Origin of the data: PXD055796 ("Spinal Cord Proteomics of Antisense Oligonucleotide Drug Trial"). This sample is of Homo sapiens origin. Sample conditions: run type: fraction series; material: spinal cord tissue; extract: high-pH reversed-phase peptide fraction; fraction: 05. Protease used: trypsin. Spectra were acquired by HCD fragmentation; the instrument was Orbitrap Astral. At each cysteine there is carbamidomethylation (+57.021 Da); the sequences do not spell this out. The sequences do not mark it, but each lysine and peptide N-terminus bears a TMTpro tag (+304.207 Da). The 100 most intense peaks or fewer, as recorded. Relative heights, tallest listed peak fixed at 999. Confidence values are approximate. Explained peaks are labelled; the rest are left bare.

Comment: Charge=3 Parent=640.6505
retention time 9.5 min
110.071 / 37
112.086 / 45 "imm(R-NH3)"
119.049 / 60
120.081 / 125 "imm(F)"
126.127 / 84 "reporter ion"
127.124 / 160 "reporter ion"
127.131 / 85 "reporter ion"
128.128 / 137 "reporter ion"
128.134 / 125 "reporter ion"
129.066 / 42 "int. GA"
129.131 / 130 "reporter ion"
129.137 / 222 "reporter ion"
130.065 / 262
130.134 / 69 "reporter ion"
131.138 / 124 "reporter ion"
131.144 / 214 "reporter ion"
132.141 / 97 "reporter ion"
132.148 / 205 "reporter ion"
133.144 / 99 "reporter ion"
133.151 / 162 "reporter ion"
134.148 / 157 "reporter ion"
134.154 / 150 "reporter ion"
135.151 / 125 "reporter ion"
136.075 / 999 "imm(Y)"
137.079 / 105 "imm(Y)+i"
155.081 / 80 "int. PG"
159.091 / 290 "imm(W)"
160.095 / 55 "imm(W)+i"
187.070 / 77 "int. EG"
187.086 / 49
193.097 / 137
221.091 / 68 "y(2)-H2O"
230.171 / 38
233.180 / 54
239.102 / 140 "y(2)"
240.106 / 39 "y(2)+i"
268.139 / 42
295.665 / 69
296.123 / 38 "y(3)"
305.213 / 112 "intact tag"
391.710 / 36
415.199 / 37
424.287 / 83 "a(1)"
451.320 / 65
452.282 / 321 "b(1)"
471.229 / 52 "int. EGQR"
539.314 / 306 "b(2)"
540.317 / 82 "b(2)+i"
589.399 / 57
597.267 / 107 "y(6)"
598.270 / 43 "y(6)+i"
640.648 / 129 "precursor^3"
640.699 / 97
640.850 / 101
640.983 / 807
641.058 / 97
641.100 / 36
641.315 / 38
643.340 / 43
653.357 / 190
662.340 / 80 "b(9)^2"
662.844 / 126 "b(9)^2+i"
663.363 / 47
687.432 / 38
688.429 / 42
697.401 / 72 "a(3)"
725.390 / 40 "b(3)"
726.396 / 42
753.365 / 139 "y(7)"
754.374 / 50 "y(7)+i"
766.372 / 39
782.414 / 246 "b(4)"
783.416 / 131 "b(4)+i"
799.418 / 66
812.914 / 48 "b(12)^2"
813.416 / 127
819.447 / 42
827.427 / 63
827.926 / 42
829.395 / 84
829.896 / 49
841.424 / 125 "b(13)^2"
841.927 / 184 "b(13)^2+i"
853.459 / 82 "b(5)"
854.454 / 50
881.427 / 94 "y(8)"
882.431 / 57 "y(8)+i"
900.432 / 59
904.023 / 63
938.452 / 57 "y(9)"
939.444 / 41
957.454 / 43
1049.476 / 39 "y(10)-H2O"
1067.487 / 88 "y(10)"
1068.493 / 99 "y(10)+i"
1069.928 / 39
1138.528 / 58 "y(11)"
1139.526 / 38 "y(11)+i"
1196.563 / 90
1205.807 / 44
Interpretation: FSWGAEGQRPGFGYG (99%)
PTMs: only the fixed ones; Precursor mass error: +0.5 ppm; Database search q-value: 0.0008; Protein: Myelin basic protein (MBP, P02686); Residues: 248-262; Species: Homo sapiens; Neutral mass: 1918.930 Da; Cleavage: one end was not made by the enzyme; Stretches of unproven order: P10-F12, Y14-G15